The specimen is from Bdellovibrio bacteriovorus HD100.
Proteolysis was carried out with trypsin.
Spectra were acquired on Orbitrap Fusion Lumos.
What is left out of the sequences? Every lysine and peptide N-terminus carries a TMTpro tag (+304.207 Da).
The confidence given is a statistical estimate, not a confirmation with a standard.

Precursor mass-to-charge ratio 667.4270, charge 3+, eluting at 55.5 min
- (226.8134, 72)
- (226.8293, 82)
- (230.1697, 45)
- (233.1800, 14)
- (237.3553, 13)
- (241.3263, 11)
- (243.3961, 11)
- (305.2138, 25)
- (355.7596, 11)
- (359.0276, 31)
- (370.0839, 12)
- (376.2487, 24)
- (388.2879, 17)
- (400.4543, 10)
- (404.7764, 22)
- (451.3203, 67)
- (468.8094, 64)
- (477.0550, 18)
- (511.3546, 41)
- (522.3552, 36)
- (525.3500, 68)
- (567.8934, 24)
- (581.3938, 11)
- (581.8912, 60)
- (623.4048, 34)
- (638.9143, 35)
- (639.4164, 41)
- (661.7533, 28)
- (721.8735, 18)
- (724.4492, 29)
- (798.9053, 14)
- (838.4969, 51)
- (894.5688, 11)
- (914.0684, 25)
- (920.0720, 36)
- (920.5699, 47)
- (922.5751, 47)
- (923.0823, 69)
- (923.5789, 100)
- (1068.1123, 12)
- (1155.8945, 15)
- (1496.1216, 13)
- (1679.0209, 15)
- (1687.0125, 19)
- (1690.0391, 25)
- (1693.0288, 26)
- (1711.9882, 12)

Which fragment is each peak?
  525.3500 b(4)++
  451.3203 y(1)
  468.8094 b(3)++
  581.8912 b(5)++
  838.4969 y(5)
  639.4164 b(6)++ iso1
  522.3552 y(2)
  638.9143 b(6)++
  623.4048 y(3)
  724.4492 y(4)
  661.7533 precursor-NH3+++
  305.2138 cleaved tag
  376.2487 b(1)
  404.7764 b(2)++

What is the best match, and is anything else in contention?
AKQLINTTAK
Certainty: 99%

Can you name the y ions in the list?
y1, y2, y3, y4 and y5.

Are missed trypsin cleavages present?
1 missed: after K2.